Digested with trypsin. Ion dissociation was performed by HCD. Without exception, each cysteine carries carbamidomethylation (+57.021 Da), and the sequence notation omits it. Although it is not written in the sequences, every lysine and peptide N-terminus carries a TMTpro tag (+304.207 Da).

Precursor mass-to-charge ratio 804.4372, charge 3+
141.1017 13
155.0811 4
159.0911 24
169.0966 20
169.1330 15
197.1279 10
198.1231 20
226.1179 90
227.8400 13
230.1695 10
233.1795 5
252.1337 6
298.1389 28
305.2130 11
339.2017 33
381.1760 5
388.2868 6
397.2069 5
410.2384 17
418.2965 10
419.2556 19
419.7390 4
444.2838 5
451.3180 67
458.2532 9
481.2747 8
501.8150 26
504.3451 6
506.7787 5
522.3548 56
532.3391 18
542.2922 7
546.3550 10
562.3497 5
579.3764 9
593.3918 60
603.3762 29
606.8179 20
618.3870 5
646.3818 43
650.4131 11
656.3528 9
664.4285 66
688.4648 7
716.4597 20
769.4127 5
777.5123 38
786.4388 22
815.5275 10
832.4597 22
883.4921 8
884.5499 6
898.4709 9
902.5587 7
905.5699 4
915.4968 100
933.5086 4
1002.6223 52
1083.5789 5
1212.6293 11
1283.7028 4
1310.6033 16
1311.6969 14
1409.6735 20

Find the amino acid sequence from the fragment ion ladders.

The neutral mass of the precursor (m/z 804.4372, 3+) is 2410.290 Da.

Take water plus a proton (19.018) as the start and read the y series from the C-terminus:
y1 451.3180: +432.3002 = K(+304.21)
y2 522.3548: +71.0368 = A
y3 593.3918: +71.0370 = A
y4 664.4285: +71.0367 = A
y5 777.5123: +113.0838 = L/I
y6 905.5699: +128.0576 = Q
y7 1002.6223: +97.0524 = P
Taking the last y ion from MH+ leaves 1408.67 = a gap, left open

Reading the b ions from the N-terminus, with a proton (1.007) as the start:
b1 419.2556: +418.2483 = N with the terminal +304.21
b2 532.3391: +113.0835 = L/I
b3 646.3818: +114.0427 = N
b4 832.4597: +186.0779 = W
b? 1310.6033: +478.1436 = a gap, left open
b? 1409.6735: +99.0702 = V

From these steps alone: NLNW{478.1436}VPQLAAAK. Mass does not tell L from I, so L stands for either.

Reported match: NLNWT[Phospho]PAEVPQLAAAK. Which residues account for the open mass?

T[Phospho]PAE weighs 478.146, for the gap of 478.1436.
Whole peptide: calculated 2410.291 Da, measured 2410.290.

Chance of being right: 99%
Interpreted peaks: b5-H3PO4 at 915.4968, int PQ at 226.1179, y1 at 451.3180, y4 at 664.4285, y3 at 593.3918, y2 at 522.3548, y7 at 1002.6223, b3 at 646.3818, y5 at 777.5123, int PQL at 339.2017, int PAE at 298.1389, y7^2+ at 501.8150, Imm-W at 159.0911, b4 at 832.4597, int PA at 169.0966, int PQ-CO at 198.1231, b9 at 1409.6735, b1 at 419.2556, b2 at 532.3391, int PQLA at 410.2384, b8 at 1310.6033, int VP-CO at 169.1330, b9-H3PO4 at 1311.6969, int PA-CO at 141.1017, b8-H3PO4 at 1212.6293, intact tag at 305.2130, int VP at 197.1279, int PQLAA at 481.2747, a2 at 504.3451, a3 at 618.3870, b7-H3PO4 at 1083.5789, int PAEV at 397.2069, y6 at 905.5699